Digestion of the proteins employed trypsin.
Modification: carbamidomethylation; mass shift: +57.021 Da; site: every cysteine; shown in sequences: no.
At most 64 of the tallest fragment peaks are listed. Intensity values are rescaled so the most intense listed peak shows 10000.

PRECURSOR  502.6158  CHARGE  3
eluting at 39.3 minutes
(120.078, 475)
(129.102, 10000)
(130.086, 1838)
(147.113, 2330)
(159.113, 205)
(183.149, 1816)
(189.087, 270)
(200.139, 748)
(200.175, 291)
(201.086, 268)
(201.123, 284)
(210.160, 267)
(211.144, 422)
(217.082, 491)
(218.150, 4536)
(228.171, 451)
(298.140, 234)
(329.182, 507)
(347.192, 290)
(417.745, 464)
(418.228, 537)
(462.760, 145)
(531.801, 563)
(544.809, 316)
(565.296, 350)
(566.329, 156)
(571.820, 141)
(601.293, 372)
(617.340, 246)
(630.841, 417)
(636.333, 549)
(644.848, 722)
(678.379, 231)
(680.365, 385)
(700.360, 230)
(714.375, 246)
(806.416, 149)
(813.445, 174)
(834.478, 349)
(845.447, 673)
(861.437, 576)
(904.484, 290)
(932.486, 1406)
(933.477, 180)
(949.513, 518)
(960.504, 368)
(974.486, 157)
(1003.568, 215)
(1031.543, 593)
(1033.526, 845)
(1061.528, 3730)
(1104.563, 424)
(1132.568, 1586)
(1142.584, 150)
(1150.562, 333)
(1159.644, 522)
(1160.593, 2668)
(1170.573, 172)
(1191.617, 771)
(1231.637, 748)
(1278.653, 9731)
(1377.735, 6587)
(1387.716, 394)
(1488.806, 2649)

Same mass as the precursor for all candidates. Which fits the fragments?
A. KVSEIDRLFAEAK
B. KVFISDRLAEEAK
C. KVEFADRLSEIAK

Candidate A.

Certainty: 0.99
Explained peaks:
y1 147.11
y2 218.15
y3 347.19
y4 418.23
y5 565.30
y6 678.38
y7 834.48
y7²⁺ 417.75
y8 949.51
y9²⁺ 531.80
y11 1278.65
y12 1377.74
b2 228.17
b9²⁺ 544.81
b10 1159.64
b11²⁺ 644.85
b12²⁺ 680.37
y1-H2O 129.10
y1-NH3 130.09
y2-H2O 200.14
y2-NH3 201.12
y3-H2O 329.18
y8-NH3 932.49
b2-H2O 210.16
b2-NH3 211.14
b8-NH3²⁺ 462.76
b10-NH3²⁺ 571.82
b11-NH3²⁺ 636.33
a2 200.18
int SE-CO 189.09
int AE 201.09
int SE 217.08
imm(F) 120.08